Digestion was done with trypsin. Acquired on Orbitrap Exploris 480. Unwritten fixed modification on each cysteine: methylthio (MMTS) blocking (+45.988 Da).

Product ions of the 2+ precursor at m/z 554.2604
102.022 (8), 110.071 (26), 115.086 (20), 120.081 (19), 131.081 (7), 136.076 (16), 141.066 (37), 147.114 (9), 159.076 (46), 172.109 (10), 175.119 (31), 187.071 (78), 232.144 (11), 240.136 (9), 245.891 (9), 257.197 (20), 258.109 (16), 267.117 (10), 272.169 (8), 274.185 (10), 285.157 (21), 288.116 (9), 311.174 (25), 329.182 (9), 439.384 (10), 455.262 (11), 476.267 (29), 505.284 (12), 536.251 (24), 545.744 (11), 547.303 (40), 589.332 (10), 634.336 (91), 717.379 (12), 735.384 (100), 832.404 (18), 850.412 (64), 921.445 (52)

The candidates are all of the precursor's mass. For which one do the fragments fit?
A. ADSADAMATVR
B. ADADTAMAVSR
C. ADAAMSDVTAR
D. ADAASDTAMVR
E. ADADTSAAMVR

Pick E, ADADTSAAMVR.

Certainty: 99%
Fragment annotation: 159.076: a2, 175.119: y1, 187.071: b2, 258.109: b3, 274.185: y2, 476.267: y4, 545.744: prec-NH3++, 547.303: y5, 634.336: y6, 717.379: y7-H2O, 735.384: y7, 832.404: y8-H2O, 850.412: y8, 921.445: y9